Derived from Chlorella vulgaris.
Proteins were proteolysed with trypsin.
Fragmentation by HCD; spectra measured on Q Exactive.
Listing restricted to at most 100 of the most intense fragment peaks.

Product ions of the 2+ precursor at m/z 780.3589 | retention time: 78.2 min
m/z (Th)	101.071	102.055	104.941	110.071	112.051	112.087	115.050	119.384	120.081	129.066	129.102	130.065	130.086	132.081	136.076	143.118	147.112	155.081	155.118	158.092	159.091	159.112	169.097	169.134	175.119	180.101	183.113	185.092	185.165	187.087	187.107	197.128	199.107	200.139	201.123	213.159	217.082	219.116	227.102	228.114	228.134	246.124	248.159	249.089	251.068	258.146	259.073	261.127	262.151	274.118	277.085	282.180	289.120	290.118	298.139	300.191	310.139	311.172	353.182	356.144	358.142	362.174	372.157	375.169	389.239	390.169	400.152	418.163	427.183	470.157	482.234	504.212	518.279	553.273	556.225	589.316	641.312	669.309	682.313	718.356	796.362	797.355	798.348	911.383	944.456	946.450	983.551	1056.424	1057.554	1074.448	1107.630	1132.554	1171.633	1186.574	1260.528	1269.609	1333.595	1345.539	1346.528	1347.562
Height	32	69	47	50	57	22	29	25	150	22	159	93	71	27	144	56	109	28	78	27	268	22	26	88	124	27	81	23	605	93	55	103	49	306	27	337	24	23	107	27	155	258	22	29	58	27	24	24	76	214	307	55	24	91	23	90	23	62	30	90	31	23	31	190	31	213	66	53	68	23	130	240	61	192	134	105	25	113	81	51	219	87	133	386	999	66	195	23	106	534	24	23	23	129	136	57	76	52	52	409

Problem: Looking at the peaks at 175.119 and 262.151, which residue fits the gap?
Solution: The step is 87.032; serine (S) has residue mass 87.032 and matches it.

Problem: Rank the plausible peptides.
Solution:
1. LVSWYDNEAGYSR [99%]

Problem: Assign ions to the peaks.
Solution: {"102.055": "immonium E", "112.087": "immonium R-NH3", "136.076": "immonium Y", "158.092": "y1-NH3", "159.091": "immonium W", "175.119": "y1", "185.165": "a2", "213.159": "b2", "262.151": "y2", "282.180": "b3-H2O", "300.191": "b3", "390.169": "y7-NH3²⁺", "482.234": "y4", "553.273": "y5", "682.313": "y6", "796.362": "y7", "911.383": "y8", "1074.448": "y9", "1260.528": "y10", "1347.562": "y11"}
Likely also present: NLM(+15.99)EIPEEAELEK [z=2] - y1 147.112, b2 228.134, b3 375.169, y3 389.239, b4 504.212, y4 518.279, y5 589.316, y6 718.356, y8 944.456